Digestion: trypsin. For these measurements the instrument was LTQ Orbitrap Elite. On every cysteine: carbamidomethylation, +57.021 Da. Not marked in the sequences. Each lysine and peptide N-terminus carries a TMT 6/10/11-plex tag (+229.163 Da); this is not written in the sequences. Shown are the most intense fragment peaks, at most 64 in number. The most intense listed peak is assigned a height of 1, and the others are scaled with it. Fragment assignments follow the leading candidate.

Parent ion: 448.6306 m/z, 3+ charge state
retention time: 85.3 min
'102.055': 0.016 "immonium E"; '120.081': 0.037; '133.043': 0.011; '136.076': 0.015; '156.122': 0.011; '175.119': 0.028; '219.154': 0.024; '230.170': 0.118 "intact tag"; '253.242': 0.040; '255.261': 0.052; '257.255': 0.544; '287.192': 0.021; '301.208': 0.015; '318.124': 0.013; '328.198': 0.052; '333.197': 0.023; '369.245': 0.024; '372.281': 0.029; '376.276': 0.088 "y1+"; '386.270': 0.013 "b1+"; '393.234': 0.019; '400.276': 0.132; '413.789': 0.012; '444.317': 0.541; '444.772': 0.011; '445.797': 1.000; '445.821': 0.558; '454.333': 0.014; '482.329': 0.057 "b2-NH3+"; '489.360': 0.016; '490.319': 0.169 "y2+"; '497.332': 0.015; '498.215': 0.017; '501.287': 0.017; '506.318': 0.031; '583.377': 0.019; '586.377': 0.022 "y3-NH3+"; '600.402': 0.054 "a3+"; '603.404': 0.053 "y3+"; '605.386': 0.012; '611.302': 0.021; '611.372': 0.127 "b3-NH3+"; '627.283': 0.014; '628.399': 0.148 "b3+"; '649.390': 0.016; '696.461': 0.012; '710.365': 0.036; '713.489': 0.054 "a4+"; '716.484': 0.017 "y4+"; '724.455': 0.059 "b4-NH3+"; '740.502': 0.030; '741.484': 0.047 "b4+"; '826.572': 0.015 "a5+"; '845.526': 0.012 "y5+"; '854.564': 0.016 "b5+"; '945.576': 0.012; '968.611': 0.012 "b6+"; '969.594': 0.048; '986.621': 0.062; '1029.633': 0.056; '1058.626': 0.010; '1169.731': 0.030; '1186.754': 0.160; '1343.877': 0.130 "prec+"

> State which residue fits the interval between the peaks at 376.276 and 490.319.
A gap of 114.043 fits asparagine (N), residue mass 114.043.

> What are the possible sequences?
1. RIEIINK (prob. 99%)

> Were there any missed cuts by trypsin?
The count is 1, after R1.

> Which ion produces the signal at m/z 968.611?
At m/z 968.611 the ion is b6+, which denotes the first 6 residues (RIEIIN), charge 1+.